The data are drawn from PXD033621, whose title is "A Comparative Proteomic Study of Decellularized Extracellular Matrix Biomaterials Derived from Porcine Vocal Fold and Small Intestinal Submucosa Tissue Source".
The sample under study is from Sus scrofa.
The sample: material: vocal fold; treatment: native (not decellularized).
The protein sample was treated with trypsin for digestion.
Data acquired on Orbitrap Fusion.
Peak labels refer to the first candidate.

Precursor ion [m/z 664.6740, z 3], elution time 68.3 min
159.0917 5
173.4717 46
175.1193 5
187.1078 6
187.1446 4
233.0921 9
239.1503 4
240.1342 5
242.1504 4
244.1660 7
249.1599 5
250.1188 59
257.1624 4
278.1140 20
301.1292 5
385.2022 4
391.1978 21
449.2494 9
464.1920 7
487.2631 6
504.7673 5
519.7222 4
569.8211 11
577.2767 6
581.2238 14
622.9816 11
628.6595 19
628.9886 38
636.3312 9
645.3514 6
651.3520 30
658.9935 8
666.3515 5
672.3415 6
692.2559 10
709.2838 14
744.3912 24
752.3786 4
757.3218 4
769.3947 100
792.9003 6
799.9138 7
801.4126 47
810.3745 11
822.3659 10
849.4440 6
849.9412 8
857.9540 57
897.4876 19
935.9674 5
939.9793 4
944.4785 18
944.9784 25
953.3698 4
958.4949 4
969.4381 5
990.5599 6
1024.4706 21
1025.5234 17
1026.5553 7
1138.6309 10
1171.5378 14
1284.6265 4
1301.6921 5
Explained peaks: {"y1 +R": 175.1193, "y4 +SPQ": 487.2631, "y6 +GQ": 672.3415, "y7 +P": 769.3947, "y7 2+": 385.2022, "y8 +K": 897.4876, "y8 2+": 449.2494, "y10 +LQ": 1138.6309, "y10 2+": 569.8211, "y11 +Y": 1301.6921, "y11 2+": 651.3520, "y12 2+ +W": 744.3912, "y13 2+ +N": 801.4126, "y14 2+ +L": 857.9540, "b2 +NY": 278.1140, "b3 +L": 391.1978, "y9-NH3 2+": 504.7673, "y13-NH3 2+": 792.9003, "y14-NH3 2+": 849.4440, "a2": 250.1188, "parent-NH3 3+": 658.9935, "LQ internal": 242.1504, "QK internal": 257.1624, "NW internal": 301.1292, "NWY internal": 464.1920, "YLNW internal": 577.2767, "immonium W": 159.0917, "y14-NH3 2+ iso1": 849.9412}
What it could be: {"NYLNWYLQKPGQSPQR": 0.99}
Elemental formula: C91H134N26O25
Explained intensity: 56%
Backbone bonds with an ion: 10 of 15
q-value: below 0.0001
Species: Sus scrofa
Measured neutral mass: 1991.000 Da
Order taken from the database: N1-Y2, L7-Q8, G11-Q12, S13-Q15